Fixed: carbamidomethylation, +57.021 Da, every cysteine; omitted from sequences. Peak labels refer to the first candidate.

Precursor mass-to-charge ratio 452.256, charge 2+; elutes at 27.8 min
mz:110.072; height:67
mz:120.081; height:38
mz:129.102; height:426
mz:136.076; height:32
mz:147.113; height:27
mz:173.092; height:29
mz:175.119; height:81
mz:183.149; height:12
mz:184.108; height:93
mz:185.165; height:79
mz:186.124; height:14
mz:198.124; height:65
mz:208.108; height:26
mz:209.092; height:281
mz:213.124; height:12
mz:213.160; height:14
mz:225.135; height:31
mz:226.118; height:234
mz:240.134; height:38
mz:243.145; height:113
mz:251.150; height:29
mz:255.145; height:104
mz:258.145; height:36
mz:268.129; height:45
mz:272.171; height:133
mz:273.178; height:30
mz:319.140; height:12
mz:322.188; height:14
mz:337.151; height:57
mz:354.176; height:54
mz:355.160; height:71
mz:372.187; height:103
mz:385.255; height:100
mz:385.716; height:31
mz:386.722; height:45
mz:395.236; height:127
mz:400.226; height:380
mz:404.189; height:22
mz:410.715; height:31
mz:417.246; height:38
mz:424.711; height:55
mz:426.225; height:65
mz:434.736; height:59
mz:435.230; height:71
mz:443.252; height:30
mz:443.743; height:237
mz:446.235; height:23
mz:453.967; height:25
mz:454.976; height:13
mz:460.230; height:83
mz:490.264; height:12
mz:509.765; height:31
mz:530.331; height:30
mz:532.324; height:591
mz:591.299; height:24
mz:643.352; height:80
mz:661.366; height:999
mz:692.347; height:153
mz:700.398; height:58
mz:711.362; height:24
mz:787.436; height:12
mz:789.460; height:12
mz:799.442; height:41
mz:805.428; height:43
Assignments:
175.119 y1
272.171 y2
385.255 y3
532.324 y4
661.366 y5
789.460 y6
395.236 y6++
243.145 b2
372.187 b3
255.145 y2-NH3
643.352 y5-H2O
386.722 y6-NH3++
225.135 b2-H2O
226.118 b2-NH3
354.176 b3-H2O
355.160 b3-NH3
443.252 parent-H2O++
443.743 parent-NH3++
240.134 int(KE-H2O)
258.145 int(KE)
120.081 imm F
Rank 1: NKEFLPR [99%]
Modifications: none
Elemental formula: C41H66N12O11
Bonds covered: 6 of 6
Protein's organism: Homo sapiens
Stretches of unproven order: none

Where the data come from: Sample organism: Homo sapiens. Cleavage enzyme: trypsin. Fragmentation: HCD.